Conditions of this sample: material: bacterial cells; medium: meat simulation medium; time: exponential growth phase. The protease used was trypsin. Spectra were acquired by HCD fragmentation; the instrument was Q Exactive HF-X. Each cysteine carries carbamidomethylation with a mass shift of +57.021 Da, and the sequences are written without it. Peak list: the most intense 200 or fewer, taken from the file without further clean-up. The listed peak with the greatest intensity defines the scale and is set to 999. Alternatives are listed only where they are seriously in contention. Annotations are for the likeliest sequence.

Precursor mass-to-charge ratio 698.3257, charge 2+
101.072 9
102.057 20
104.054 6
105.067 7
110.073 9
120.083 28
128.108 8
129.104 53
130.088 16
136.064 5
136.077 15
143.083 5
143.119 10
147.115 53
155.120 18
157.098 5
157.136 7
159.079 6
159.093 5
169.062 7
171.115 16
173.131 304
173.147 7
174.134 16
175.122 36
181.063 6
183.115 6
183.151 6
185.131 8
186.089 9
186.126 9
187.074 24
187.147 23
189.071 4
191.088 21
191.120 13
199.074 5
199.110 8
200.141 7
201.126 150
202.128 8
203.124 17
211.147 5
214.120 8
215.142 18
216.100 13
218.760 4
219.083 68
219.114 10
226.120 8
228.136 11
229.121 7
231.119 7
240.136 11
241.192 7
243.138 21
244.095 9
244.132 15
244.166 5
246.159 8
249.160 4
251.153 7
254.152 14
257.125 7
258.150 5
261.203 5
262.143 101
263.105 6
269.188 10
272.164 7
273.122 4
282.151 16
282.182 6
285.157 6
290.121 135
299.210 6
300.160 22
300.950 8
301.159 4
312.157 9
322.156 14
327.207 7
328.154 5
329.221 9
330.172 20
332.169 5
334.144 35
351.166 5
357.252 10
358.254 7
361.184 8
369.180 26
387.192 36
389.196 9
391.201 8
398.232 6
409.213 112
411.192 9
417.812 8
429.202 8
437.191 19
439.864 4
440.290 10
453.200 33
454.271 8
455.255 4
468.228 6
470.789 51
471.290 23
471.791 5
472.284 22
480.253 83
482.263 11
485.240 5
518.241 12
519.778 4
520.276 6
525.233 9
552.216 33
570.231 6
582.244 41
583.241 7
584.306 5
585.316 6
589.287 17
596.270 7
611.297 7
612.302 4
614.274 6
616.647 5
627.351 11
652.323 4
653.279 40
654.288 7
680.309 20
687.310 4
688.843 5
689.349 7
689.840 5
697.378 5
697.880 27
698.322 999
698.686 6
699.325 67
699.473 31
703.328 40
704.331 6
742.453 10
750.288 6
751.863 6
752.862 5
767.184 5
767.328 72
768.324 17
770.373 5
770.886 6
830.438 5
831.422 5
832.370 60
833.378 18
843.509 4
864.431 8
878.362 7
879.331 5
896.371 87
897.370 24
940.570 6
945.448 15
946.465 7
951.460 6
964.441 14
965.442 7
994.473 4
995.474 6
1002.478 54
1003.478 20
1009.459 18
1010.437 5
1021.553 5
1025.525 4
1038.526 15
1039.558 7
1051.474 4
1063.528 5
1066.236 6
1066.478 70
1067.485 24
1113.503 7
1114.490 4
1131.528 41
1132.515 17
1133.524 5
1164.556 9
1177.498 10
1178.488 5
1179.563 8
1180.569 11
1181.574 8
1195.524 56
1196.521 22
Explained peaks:
ion	m/z
y1	175.122
y2	322.156
y3	453.200
y4	582.244
y5	653.279
y6	767.328
y7	896.371
y8	1009.459
y9	1066.478
y10	1195.524
b2	201.126
b3	330.172
b4	387.192
y5-CH4SO	589.287
y6-CH4SO	703.328
y7-CH4SO	832.370
y7-H2O	878.362
y9-CH4SO	1002.478
y9-NH3²⁺	525.233
y10-CH4SO	1131.528
b2-H2O	183.115
b3-H2O	312.157
b4-H2O	369.180
b5-H2O	482.263
a2	173.131
precursor²⁺	698.322
int IEG	300.160
int EGLE	429.202
immonium E	102.057
immonium M	104.054
a2 iso1	174.134
b2 iso1	202.128
y5 iso1	654.288
y6-CH4SO iso1	704.331
y7-CH4SO iso1	833.378
y7 iso1	897.370
y9-CH4SO iso1	1003.478
y9 iso1	1067.485
y10 iso1	1196.521
Likeliest peptide: SIEGLENAEMM[Oxidation]R
Reliability: fairly high
Competing matches: SIEGLENAEM[Oxidation]MR, very low
Modified residues: oxidation on M11
Formula: C55H94N16O22S2
From protein: tRNA uridine 5-carboxymethylaminomethyl modification enzyme MnmG (mnmG, A0AAW8RDJ3)
Location: 330-341
Residues whose order the peaks leave open: S1-I2